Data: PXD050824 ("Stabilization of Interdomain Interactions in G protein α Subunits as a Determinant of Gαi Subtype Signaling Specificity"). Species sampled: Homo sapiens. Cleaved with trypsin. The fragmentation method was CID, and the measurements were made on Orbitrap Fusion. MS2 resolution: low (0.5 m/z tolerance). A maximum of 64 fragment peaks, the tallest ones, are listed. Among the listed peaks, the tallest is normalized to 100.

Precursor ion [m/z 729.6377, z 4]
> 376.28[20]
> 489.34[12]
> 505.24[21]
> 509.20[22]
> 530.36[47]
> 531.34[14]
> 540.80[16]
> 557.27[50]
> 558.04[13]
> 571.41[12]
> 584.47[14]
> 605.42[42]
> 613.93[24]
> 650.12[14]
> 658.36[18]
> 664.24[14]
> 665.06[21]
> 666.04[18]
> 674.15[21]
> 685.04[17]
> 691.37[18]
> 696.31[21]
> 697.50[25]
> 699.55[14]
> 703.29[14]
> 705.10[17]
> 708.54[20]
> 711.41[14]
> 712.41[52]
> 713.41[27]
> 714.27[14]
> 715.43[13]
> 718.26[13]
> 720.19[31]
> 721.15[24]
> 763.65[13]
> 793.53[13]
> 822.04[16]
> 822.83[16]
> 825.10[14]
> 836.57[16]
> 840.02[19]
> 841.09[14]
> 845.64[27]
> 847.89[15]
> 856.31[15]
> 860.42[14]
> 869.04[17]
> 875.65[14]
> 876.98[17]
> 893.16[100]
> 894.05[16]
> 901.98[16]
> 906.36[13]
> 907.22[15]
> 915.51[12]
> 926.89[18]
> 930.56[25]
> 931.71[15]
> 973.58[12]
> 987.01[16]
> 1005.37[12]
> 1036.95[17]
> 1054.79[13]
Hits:
  [TMT6plex]-SIEWDLEDLEETIGIVEANPGK[TMT6plex], 0.90
Theoretical neutral mass: 2914.5217 Da | Matched intensity: 26% | Cleavages seen: 9 of 21 | Protein: Syntaxin-10 (STX10, O60499) | Residues whose order the peaks leave open: S1-D5, E7-L9, E10-T12, V16-N19, P20-G21
Peak assignments:
> 376.28[20] <y_1>
> 489.34[12] <?>
> 505.24[21] <?>
> 509.20[22] <?>
> 530.36[47] <y_3>
> 531.34[14] <?>
> 540.80[16] <?>
> 557.27[50] <y_9(2+)>
> 558.04[13] <?>
> 571.41[12] <?>
> 584.47[14] <?>
> 605.42[42] <?>
> 613.93[24] <?>
> 650.12[14] <?>
> 658.36[18] <?>
> 664.24[14] <?>
> 665.06[21] <?>
> 666.04[18] <?>
> 674.15[21] <?>
> 685.04[17] <?>
> 691.37[18] <?>
> 696.31[21] <?>
> 697.50[25] <?>
> 699.55[14] <?>
> 703.29[14] <?>
> 705.10[17] <?>
> 708.54[20] <?>
> 711.41[14] <?>
> 712.41[52] <?>
> 713.41[27] <?>
> 714.27[14] <?>
> 715.43[13] <?>
> 718.26[13] <?>
> 720.19[31] <?>
> 721.15[24] <?>
> 763.65[13] <?>
> 793.53[13] <y_13(2+)>
> 822.04[16] <?>
> 822.83[16] <?>
> 825.10[14] <?>
> 836.57[16] <?>
> 840.02[19] <?>
> 841.09[14] <?>
> 845.64[27] <b_12(2+)>
> 847.89[15] <?>
> 856.31[15] <?>
> 860.42[14] <b_5>
> 869.04[17] <?>
> 875.65[14] <?>
> 876.98[17] <?>
> 893.16[100] <b_13-H2O(2+)>
> 894.05[16] <?>
> 901.98[16] <b_13(2+)>
> 906.36[13] <?>
> 907.22[15] <?>
> 915.51[12] <?>
> 926.89[18] <?>
> 930.56[25] <b_14(2+)>
> 931.71[15] <?>
> 973.58[12] <b_6>
> 987.01[16] <b_15(2+)>
> 1005.37[12] <?>
> 1036.95[17] <?>
> 1054.79[13] <?>